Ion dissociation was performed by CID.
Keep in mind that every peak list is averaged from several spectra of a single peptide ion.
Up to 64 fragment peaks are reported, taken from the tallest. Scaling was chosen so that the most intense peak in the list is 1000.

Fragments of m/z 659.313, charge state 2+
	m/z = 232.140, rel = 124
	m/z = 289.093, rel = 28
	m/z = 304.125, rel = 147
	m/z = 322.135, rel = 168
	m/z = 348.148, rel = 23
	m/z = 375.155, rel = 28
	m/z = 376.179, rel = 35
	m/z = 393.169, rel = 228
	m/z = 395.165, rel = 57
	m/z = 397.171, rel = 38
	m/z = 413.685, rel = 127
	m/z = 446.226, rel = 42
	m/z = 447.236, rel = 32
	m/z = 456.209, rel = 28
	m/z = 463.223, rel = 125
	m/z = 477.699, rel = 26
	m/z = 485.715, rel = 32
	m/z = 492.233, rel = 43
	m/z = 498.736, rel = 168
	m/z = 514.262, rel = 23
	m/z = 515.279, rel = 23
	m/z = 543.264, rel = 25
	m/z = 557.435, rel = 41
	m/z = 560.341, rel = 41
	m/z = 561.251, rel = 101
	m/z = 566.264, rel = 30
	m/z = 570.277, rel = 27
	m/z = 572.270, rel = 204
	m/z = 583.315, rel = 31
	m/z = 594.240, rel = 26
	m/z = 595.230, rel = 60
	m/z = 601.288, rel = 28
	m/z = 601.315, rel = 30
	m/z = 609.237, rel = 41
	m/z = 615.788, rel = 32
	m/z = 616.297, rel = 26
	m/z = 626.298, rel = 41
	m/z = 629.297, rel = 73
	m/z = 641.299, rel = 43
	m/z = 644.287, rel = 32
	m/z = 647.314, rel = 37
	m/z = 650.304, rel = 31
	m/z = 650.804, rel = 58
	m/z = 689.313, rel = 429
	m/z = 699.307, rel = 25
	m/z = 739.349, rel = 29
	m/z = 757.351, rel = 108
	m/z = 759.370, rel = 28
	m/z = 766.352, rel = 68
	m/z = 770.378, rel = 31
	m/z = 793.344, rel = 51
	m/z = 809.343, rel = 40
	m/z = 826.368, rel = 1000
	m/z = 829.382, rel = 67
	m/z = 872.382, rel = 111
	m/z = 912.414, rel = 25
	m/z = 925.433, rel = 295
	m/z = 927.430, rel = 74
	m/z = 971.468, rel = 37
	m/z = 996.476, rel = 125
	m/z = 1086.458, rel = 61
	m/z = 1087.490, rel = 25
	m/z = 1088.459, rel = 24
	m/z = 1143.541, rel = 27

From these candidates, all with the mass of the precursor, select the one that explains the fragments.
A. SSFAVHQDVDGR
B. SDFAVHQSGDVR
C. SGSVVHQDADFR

A. Series b and y, matched ions: 19 for A, 6 for B and 6 for C.

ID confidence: very strong, 99%
Assignments: 232.140 [y2], 446.226 [y4], 561.251 [y5], 689.313 [y6], 826.368 [y7], 413.685 [y7^2], 925.433 [y8], 463.223 [y8^2], 996.476 [y9], 498.736 [y9^2], 1143.541 [y10], 615.788 [y11^2], 322.135 [b3], 393.169 [b4], 492.233 [b5], 629.297 [b6], 757.351 [b7], 872.382 [b8], 971.468 [b9], 1086.458 [b10], 543.264 [y5-18], 809.343 [y7-17], 304.125 [b3-18], 375.155 [b4-18], 739.349 [b7-18], 477.699 [b9-17^2], 650.304 [precursor-18^2], 650.804 [precursor-17^2], 616.297 [y11^2 iso1]